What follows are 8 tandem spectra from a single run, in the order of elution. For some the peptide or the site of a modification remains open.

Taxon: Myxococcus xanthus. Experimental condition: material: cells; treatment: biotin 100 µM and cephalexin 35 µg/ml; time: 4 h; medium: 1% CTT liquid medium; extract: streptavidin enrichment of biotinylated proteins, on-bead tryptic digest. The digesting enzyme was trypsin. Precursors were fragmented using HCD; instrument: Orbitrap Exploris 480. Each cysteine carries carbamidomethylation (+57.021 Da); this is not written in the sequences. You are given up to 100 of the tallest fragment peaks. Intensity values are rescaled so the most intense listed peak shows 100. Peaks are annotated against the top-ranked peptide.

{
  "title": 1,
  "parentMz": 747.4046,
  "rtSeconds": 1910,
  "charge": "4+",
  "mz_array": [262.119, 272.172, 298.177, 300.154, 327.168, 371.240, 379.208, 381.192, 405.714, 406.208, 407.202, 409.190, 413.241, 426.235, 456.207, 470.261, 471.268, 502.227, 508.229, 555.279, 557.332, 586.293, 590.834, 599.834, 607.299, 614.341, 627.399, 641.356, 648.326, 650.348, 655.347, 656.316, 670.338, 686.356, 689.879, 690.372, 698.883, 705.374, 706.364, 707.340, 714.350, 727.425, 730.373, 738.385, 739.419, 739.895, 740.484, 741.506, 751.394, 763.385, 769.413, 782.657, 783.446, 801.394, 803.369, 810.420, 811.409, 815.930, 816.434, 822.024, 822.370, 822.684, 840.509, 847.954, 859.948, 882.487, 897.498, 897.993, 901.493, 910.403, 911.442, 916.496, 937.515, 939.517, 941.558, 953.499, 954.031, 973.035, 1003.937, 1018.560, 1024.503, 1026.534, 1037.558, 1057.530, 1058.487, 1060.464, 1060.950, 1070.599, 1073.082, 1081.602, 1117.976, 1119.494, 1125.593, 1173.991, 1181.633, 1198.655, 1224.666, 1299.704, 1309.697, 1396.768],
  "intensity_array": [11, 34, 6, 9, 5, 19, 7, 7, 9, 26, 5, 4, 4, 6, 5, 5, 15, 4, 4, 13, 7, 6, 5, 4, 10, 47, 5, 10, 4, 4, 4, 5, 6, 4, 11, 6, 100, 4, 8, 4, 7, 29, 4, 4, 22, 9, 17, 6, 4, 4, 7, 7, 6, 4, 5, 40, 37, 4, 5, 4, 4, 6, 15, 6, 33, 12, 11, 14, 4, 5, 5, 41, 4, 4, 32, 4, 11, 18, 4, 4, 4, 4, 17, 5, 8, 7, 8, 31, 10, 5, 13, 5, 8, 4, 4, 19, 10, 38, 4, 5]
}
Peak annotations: y5 471.268 | y9 810.420 | y9^2 405.714 | y16^2 739.895 | y20^2 953.499 | b5 627.399 | b6 740.484 | b9 1081.602 | b10^2 590.834 | b11 1309.697 | b14^2 783.446 | b15^2 847.954 | b16^2 897.498 | b17^2 954.031 | b16^2+i 897.993
Top hit: FRLPILPDEVEAKGEVLQAAPGANGPAAR
Posterior probability: 0.90
Chemical formula: C133H216N38O40; Protein: TIGR02266 family protein (HNV28_16270, A0A7Y4IJ93); Residues: 80-108; Taxon: Myxococcus xanthus

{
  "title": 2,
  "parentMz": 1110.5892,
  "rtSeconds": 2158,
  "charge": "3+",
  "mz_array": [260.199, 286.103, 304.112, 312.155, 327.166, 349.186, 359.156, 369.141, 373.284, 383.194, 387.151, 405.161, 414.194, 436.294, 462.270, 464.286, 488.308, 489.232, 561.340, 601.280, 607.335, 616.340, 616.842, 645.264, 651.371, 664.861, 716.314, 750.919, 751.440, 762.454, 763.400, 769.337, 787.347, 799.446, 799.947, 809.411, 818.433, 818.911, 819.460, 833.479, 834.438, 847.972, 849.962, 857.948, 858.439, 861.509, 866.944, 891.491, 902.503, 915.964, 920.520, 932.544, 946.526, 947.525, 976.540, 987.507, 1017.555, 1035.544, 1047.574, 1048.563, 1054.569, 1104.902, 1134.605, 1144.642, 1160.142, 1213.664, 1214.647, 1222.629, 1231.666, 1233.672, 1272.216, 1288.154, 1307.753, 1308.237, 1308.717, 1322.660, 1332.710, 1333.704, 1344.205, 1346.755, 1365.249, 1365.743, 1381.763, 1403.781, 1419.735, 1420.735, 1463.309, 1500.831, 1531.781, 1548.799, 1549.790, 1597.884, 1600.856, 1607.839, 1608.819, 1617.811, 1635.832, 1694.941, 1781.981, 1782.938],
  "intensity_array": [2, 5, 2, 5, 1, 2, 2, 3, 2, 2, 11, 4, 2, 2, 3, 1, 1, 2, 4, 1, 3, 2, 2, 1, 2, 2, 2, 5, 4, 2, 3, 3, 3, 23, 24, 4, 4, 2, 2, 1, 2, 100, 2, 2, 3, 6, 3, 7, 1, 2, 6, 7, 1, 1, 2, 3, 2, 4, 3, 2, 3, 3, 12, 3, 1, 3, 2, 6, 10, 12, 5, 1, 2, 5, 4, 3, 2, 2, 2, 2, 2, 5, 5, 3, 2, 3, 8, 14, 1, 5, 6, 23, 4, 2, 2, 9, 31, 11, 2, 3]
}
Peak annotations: y2 260.199 | y3 373.284 | y4 488.308 | y5 651.371 | y7 861.509 | y8 932.544 | y9 1047.574 | y10 1134.605 | y11 1233.672 | y12 1346.755 | y13 1403.781 | y14 1500.831 | y14^2 750.919 | y15 1597.884 | y15^2 799.446 | y16 1694.941 | y16^2 847.972 | y17 1781.981 | y17^2 891.491 | y20^2 1054.569 | y24^2 1272.216 | y26^2 1365.249 | y28^2 1463.309 | b3 304.112 | b4 405.161 | b6 601.280 | b7 716.314 | b8 787.347 | b12 1222.629 | b14 1420.735 | b15 1548.799 | b16 1635.832 | b17^2 866.944 | y18-18^2 946.526 | b3-18 286.103 | b4-18 387.151 | b8-18 769.337 | b15-17 1531.781 | b16-18 1617.811 | b16-18^2 809.411 | b17-18^2 857.948 | b17-17^2 858.439 | a16 1607.839 | precursor-17^3 1104.902 | int(PVD) 312.155 | int(PTQ) 327.166 | int(PPPG) 349.186 | int(PVDA) 383.194 | int(PKPL) 436.294 | int(PPPGL) 462.270 | int(PPGLV) 464.286 | int(PLYD) 489.232 | int(PPPGLV) 561.340 | y15^2+i 799.947 | y26^2+i 1365.743 | b15+i 1549.790
Top hit: TDSTPVDAPKPLPTQSPPPGLVSDAPLYDLLK
Posterior probability: 0.99
Chemical formula: C151H241N35O49

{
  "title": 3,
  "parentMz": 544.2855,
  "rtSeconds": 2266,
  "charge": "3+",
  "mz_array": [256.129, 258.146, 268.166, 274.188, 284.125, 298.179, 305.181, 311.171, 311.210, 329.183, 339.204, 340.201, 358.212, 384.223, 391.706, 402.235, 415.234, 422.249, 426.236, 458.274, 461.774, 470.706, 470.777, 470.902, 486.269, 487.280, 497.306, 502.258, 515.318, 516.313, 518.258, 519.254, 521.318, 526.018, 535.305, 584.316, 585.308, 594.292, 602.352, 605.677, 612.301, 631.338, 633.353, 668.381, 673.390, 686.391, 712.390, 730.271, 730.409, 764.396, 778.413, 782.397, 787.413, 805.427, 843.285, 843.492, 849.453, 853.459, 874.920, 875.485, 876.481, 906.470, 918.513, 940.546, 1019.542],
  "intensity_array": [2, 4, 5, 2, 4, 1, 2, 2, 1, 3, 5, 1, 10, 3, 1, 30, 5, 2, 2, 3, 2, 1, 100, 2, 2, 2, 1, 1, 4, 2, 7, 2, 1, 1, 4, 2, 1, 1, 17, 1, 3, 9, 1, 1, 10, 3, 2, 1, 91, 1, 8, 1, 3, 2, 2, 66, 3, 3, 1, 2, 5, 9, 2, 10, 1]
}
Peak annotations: y2 274.188 | y4 518.258 | y5 631.338 | y6 778.413 | y7 849.453 | y8 906.470 | b3 258.146 | b4 329.183 | b5 426.236 | b7 612.301 | b4-18 311.171 | b7-18 594.292 | b9-18 764.396
Top hit: SGLAPDALGAFLDEVR
Posterior probability: 0.90
Chemical formula: C72H115N19O24; Protein: Pyridoxal phosphate homeostasis protein (BHS09_12710, A0AAE6KRZ1); Residues: 136-151; Taxon: Myxococcus xanthus

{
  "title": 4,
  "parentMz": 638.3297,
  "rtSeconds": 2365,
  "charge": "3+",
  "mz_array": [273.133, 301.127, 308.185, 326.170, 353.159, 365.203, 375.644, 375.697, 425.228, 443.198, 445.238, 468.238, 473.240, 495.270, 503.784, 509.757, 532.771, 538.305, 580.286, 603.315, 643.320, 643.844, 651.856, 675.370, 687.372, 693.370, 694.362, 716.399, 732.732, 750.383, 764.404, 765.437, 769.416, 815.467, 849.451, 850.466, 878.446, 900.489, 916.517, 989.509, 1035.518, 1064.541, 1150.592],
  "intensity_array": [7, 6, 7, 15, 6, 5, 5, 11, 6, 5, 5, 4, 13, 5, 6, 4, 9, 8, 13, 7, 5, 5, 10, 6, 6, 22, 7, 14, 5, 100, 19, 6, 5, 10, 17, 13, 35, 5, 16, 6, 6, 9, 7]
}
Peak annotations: y3 425.228 | y4 538.305 | y6 750.383 | y6^2 375.697 | y7 849.451 | y8 1035.518 | b3 353.159 | b5 580.286 | b6 693.370 | b7 764.404 | b8 878.446 | b9 1064.541 | b9^2 532.771 | y8-17^2 509.757 | b6-18 675.370 | int(NW-28) 273.133 | int(NW) 301.127 | int(PDL) 326.170 | int(PDLF) 473.240
Top hit: THNLNLANWVPDLFMK
Posterior probability: 0.99
Chemical formula: C88H133N23O23S

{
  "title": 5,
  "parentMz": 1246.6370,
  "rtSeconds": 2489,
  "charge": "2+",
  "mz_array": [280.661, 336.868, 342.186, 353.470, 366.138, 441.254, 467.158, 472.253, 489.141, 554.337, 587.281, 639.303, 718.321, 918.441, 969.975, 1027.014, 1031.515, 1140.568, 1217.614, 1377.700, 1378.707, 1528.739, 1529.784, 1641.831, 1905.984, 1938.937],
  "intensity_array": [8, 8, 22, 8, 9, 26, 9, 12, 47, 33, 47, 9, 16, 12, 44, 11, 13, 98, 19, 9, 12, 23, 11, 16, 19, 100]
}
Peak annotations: y5 587.281 | y6 718.321 | y8 918.441 | y9 1031.515 | y10 1217.614 | y13 1528.739 | y14 1641.831 | y17 1938.937 | y17^2 969.975 | y20^2 1140.568 | b4 441.254 | b5 554.337 | b17 1905.984 | int(LPM) 342.186
Top hit: VLPMLPEALSSHWLSLMPGEER
Posterior probability: 0.90
Chemical formula: C112H178N28O32S2; Protein: exoribonuclease II (MXAN_0024, Q1DGB6); Residues: 246-267; Taxon: Myxococcus xanthus

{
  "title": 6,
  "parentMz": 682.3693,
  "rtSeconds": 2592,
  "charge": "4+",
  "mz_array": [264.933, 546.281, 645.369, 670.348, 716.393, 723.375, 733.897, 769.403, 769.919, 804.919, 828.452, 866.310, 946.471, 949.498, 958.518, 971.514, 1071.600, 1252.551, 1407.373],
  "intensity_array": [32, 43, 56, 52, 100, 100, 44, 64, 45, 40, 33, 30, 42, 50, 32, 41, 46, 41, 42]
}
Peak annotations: y4 546.281 | y5 645.369 | y6 716.393 | y8 958.518 | y9 1071.600 | b6 670.348 | b8 946.471 | b13^2 723.375 | b15^2 828.452 | b17^2 949.498
Top hit: RVADEVFEVTGKNPLLEIAVELER
Posterior probability: 0.90
Chemical formula: C121H200N32O39

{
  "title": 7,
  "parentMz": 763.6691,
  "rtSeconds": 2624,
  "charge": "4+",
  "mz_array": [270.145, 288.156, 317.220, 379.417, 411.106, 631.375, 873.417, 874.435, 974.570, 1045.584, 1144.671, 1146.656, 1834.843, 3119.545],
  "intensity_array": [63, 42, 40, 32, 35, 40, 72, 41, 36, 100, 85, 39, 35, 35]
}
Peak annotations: y3 317.220 | y6 631.375 | y9 974.570 | y10 1045.584 | y11 1144.671 | b3 288.156 | b3-18 270.145
Top hit: TSVMPLLIHGDAAFIGQGVVAETLNLSGLK
Posterior probability: 0.60
Runners-up: none of these - 0.40

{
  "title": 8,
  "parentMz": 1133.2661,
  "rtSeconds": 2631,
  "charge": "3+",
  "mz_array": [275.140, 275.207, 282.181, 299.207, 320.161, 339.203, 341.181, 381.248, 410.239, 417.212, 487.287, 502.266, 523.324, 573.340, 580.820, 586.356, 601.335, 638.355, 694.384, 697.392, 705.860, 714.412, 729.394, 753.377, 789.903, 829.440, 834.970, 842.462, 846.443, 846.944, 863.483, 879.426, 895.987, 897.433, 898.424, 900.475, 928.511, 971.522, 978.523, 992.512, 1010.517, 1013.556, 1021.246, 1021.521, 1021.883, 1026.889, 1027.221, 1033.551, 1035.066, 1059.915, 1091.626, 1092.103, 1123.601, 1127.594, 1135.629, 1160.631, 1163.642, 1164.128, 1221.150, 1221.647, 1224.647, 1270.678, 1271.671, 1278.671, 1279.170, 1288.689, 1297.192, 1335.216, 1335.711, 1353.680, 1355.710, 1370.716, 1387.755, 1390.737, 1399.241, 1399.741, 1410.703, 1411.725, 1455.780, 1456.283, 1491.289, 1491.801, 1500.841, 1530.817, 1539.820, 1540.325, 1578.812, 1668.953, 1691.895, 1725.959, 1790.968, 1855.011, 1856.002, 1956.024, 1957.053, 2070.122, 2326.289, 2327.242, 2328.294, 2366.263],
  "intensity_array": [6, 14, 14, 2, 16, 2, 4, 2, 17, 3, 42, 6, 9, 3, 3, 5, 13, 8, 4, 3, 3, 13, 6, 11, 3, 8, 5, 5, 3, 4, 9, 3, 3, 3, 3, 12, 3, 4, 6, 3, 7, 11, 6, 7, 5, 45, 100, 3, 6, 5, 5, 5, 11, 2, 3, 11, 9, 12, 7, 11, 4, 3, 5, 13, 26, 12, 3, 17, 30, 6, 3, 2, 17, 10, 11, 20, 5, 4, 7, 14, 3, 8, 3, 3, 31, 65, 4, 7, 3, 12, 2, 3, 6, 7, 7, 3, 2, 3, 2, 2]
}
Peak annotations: y2 275.207 | y4 487.287 | y5 586.356 | y6 714.412 | y7 829.440 | y8 900.475 | y9 1013.556 | y10 1160.631 | y10^2 580.820 | y11 1288.689 | y12 1387.755 | y12^2 694.384 | y13 1500.841 | y15 1668.953 | y15^2 834.970 | y16 1725.959 | y16^2 863.483 | y17 1855.011 | y18 1956.024 | y18^2 978.523 | y19^2 1035.066 | y20^2 1091.626 | y22 2326.289 | y22^2 1163.642 | y23^2 1221.150 | y24^2 1278.671 | y25^2 1335.216 | y26^2 1399.241 | y27^2 1455.780 | y28^2 1491.289 | y29^2 1539.820 | y29^3 1026.889 | b3 320.161 | b4 417.212 | b6 601.335 | b7 729.394 | y6-17 697.392 | y11-18 1270.678 | y11-17 1271.671 | y12-17 1370.716 | y26-17^2 1390.737 | y29-18^2 1530.817 | a6 573.340 | precursor-17^3 1127.594 | int(PAL) 282.181 | int(GPAI) 339.203 | int(PDK) 341.181 | int(VPAL) 381.248 | int(PALQ) 410.239 | int(PALQL) 523.324 | int(PALQLD) 638.355 | y29^3+i 1027.221 | y23^2+i 1221.647 | y24^2+i 1279.170 | y25^2+i 1335.711 | y26^2+i 1399.741 | y27^2+i 1456.283 | y28^2+i 1491.801 | y29^2+i 1540.325 | y17+i 1856.002
Top hit: GYVPALQLDDGSLLTEGPAIVQFLADQVPDKK
Posterior probability: 0.99
Chemical formula: C154H245N37O49